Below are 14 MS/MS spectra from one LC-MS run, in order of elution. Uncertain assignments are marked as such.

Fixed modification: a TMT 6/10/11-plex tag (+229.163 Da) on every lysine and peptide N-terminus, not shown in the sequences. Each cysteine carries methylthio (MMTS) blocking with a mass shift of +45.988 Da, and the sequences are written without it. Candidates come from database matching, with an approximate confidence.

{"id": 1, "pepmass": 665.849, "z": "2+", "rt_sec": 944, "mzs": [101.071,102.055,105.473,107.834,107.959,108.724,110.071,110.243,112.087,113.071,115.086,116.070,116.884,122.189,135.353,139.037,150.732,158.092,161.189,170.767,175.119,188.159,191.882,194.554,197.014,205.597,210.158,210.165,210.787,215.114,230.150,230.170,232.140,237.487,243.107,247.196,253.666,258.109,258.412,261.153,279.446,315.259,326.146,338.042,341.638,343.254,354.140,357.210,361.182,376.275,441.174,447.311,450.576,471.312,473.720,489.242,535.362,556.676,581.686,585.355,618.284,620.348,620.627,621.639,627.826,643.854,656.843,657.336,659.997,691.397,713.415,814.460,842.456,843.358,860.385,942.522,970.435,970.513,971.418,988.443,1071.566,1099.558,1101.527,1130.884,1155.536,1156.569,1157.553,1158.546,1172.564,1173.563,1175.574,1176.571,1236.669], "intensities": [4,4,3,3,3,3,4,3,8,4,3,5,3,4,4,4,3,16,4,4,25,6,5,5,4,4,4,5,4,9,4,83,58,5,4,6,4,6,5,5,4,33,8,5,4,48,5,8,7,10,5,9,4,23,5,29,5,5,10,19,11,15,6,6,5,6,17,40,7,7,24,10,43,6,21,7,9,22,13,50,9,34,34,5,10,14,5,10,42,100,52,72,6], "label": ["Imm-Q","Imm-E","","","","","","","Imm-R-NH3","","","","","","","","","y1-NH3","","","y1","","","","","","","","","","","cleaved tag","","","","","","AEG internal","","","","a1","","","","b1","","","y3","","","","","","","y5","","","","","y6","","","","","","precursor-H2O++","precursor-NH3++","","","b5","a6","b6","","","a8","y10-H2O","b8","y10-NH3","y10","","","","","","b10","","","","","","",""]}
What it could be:
  IGNQAEGAGER: 35%
  IGNQAEGAEGR: 15%
The order of two neighbouring residues is in doubt.

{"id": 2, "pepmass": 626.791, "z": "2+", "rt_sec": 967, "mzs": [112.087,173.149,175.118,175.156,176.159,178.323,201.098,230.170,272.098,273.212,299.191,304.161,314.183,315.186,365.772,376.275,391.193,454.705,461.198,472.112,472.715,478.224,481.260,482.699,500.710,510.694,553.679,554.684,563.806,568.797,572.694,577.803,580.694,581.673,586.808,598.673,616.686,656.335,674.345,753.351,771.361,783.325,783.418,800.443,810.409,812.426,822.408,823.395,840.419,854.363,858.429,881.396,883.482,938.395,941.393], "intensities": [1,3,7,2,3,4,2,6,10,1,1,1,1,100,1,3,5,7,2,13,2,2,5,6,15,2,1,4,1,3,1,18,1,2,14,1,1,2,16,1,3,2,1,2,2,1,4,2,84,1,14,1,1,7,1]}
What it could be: unknown

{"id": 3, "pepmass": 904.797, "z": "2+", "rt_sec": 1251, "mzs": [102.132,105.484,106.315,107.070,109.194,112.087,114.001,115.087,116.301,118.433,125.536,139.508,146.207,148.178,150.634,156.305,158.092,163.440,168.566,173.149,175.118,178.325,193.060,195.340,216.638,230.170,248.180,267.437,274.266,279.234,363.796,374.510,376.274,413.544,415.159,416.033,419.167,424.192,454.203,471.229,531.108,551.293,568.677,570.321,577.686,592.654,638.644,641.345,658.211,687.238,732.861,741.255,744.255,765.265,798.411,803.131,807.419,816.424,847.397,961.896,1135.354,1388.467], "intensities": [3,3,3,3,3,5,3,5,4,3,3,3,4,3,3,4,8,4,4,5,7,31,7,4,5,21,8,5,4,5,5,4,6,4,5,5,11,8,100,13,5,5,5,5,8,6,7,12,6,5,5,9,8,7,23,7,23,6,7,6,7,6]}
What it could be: no confident match

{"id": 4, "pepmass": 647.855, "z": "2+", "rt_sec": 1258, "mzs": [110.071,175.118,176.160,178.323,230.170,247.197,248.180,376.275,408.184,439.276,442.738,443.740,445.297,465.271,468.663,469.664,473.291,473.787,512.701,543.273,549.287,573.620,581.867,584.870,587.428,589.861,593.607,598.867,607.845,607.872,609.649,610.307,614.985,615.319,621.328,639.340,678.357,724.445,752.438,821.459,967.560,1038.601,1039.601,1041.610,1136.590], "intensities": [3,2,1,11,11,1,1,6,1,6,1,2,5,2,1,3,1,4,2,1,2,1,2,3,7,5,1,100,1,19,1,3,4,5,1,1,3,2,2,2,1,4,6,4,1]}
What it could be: no reliable match

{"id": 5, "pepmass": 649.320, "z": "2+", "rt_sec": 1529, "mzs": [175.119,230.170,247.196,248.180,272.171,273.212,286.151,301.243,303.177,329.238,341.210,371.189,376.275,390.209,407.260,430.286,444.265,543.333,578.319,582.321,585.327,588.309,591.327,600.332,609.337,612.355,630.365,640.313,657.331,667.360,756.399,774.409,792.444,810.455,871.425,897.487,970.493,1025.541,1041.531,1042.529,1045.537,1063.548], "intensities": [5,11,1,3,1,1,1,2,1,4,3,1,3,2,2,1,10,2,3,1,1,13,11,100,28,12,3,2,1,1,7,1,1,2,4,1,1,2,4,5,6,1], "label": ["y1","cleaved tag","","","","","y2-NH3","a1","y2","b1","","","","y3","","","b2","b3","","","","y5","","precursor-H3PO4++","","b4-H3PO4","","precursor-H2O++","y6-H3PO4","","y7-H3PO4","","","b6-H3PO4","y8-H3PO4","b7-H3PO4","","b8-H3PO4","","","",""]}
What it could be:
  VDVS[Phospho]PTSQR: 95%

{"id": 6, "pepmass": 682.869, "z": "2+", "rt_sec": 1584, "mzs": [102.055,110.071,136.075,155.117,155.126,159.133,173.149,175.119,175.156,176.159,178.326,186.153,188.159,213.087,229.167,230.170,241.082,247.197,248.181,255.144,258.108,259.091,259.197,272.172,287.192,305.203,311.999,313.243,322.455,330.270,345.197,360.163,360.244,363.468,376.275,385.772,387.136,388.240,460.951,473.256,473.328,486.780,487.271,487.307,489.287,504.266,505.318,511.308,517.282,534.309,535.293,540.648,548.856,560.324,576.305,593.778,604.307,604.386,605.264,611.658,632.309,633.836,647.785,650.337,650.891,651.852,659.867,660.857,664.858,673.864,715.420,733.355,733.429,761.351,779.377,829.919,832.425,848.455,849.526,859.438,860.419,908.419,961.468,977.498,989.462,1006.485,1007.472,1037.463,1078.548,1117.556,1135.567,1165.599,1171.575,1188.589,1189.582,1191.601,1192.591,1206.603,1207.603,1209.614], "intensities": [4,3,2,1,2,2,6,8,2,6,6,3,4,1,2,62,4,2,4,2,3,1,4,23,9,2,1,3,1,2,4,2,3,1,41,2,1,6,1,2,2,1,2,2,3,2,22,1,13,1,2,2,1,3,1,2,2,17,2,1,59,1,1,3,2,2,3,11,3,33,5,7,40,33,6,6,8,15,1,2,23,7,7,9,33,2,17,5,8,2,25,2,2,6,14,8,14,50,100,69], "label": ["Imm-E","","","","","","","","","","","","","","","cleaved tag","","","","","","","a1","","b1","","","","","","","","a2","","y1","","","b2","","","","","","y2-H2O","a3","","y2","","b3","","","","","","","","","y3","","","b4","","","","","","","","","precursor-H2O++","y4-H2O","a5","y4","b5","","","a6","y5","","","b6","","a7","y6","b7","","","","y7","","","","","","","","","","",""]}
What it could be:
  GTEDEVEK: 95%

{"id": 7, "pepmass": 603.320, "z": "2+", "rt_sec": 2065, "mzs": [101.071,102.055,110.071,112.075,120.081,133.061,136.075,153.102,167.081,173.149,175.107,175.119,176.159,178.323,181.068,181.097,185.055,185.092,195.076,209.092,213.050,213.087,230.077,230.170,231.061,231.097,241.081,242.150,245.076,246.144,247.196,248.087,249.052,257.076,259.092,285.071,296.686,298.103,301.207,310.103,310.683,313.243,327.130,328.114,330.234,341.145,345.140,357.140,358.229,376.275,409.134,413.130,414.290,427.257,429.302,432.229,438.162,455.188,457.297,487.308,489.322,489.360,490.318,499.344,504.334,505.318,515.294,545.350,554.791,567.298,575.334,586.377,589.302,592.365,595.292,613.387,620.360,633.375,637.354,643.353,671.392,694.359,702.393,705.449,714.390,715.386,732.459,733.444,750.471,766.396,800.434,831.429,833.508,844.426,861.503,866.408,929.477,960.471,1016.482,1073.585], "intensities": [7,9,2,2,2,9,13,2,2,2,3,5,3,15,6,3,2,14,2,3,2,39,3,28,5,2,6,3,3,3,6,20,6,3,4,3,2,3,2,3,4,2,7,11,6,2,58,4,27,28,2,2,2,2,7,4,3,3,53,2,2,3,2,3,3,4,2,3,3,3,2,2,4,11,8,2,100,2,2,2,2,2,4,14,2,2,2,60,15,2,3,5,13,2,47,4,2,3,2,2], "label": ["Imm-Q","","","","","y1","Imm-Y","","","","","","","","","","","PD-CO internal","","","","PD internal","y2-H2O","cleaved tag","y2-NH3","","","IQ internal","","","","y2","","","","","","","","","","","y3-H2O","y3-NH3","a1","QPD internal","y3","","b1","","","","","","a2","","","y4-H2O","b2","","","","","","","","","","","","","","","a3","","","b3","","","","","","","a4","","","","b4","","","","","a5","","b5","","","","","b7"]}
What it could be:
  QVYIQPDN: 95%

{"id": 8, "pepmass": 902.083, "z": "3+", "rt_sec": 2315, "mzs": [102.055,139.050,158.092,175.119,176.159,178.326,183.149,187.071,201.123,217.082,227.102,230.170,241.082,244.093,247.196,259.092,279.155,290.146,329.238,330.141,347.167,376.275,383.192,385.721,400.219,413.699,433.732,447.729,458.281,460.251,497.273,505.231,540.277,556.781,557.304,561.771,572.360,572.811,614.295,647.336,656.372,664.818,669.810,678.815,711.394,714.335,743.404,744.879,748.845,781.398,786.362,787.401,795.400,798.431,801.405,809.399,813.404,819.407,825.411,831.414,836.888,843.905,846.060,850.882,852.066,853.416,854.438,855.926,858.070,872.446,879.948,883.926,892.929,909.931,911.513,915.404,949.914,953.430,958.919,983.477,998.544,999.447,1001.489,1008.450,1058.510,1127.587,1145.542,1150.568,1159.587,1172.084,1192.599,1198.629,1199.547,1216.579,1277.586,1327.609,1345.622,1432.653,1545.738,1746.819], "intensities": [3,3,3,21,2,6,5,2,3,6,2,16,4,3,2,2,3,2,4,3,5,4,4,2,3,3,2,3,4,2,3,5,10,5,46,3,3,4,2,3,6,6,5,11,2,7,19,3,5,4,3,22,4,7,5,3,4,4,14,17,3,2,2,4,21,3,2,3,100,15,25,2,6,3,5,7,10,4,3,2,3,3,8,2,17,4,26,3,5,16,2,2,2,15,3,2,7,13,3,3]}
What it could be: unknown

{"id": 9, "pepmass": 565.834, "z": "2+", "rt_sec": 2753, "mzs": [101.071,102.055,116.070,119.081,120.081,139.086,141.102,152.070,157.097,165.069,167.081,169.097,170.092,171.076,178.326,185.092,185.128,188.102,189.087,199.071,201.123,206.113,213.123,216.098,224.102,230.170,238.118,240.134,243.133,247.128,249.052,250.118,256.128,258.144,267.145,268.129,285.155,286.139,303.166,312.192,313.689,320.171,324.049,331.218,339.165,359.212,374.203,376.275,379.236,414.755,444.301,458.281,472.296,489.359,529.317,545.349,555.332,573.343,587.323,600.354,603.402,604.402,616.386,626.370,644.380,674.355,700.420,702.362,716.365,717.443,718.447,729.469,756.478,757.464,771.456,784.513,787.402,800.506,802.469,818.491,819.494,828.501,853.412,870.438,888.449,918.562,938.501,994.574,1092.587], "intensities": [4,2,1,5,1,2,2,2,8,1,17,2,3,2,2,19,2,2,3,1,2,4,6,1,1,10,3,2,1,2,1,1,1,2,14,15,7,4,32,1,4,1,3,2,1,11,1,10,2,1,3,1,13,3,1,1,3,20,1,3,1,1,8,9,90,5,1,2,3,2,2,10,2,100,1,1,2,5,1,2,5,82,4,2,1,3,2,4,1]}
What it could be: no peptide assigned

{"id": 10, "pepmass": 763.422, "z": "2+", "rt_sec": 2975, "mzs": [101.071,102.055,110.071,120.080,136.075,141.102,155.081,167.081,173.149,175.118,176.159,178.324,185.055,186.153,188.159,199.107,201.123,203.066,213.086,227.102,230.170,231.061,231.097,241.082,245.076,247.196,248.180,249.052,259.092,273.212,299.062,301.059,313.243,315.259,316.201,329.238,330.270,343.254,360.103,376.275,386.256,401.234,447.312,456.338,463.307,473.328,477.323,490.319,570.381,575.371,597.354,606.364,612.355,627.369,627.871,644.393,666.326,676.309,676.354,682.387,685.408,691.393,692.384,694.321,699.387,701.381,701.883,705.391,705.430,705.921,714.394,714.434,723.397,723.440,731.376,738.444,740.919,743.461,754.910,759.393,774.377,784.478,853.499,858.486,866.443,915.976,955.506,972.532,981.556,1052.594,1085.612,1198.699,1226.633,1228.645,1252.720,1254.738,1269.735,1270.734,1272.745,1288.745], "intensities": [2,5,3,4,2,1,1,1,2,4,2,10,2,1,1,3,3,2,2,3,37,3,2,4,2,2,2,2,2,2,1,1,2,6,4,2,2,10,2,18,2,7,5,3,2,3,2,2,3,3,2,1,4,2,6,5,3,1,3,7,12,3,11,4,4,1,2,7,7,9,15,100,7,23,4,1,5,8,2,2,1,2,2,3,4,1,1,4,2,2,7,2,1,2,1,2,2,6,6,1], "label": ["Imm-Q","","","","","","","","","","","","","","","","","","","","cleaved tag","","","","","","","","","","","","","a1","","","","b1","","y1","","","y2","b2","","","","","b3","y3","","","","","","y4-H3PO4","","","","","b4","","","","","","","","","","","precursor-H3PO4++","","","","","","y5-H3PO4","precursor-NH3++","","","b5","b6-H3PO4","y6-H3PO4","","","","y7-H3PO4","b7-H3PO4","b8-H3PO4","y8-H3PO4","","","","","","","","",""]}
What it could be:
  ILNDVS[Phospho]QAK: 98%

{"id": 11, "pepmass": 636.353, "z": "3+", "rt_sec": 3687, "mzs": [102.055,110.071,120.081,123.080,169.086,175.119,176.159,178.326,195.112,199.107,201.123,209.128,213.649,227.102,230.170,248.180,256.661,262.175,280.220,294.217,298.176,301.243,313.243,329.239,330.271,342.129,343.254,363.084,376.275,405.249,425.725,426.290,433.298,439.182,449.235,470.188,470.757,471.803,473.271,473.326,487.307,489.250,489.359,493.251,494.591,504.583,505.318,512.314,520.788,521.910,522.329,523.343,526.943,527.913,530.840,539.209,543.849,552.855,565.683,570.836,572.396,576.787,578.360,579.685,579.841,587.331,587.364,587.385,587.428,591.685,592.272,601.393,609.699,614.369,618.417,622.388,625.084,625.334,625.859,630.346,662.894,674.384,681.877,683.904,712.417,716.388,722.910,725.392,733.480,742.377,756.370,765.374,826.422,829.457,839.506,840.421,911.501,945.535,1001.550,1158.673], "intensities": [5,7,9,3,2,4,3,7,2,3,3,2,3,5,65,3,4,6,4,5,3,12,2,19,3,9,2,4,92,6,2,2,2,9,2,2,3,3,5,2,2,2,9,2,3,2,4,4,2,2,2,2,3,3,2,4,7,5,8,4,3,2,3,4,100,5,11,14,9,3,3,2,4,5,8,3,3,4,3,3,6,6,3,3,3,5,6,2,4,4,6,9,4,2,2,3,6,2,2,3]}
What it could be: no reliable match

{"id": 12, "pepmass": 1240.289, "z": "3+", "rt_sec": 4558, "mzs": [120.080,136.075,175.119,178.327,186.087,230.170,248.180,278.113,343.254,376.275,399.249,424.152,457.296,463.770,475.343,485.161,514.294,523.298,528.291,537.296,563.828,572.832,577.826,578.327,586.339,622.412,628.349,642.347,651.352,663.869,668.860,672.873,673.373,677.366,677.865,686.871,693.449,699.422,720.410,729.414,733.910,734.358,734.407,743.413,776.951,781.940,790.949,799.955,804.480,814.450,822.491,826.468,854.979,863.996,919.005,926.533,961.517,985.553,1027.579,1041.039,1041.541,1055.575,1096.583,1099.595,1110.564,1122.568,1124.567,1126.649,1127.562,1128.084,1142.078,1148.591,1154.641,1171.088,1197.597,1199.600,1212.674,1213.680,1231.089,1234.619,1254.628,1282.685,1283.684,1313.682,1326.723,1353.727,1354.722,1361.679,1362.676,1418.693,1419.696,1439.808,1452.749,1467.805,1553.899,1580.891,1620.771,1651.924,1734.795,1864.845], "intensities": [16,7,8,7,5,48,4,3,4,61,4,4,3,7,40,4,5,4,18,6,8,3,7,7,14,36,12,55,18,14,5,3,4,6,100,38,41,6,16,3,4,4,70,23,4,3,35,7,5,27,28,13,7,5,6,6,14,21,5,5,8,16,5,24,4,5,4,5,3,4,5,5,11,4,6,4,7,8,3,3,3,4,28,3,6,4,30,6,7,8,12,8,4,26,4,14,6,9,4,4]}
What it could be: none found

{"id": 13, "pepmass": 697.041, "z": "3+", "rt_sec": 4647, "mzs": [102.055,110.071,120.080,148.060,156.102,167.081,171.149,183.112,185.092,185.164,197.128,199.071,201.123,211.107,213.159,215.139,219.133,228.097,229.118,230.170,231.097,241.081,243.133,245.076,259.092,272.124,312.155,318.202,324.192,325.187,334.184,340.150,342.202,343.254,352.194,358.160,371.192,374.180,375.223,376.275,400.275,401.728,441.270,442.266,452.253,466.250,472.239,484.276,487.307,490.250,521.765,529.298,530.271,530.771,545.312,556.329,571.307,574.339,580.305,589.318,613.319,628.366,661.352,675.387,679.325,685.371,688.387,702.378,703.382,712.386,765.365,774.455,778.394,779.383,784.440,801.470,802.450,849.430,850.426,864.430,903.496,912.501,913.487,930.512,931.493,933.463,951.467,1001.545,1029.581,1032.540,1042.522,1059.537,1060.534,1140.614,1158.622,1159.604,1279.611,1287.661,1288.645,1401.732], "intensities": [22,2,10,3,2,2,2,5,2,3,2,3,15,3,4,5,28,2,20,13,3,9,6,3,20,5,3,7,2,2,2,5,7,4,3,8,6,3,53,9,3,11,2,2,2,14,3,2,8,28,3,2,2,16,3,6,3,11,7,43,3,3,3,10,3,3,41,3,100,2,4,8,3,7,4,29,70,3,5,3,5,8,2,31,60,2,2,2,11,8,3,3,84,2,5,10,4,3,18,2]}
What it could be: unassigned

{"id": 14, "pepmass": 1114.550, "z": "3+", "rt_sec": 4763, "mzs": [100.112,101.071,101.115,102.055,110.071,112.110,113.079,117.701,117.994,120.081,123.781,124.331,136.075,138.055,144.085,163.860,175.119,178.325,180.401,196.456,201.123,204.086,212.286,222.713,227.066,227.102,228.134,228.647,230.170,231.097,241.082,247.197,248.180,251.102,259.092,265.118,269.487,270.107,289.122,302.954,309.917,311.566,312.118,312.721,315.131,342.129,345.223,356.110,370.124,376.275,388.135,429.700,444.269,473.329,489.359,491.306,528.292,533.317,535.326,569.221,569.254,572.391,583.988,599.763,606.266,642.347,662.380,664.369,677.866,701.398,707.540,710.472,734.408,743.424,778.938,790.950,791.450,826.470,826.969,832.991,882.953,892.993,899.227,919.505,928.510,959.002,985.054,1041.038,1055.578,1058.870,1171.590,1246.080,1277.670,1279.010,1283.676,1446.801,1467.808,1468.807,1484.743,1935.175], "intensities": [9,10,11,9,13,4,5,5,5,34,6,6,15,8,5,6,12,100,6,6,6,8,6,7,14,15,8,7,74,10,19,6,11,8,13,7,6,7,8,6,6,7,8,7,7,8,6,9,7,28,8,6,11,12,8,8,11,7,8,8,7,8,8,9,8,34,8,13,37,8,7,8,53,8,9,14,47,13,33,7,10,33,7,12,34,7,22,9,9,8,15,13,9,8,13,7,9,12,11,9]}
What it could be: no reliable match

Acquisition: The origin of the sample is Mus musculus. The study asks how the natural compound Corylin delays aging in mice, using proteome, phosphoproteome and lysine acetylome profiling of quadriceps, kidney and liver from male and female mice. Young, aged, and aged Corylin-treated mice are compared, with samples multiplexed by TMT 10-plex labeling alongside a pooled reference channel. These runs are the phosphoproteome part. Recorded for this sample: strain: C57BL/6J; material: quadriceps muscle; extract: TiO2 phosphopeptide enrichment (acetyl-lysine flow-through); sex: female; mixed groups: young, aged, aged + Corylin, pooled reference. Cleaved with trypsin. Measured on Orbitrap Fusion Lumos.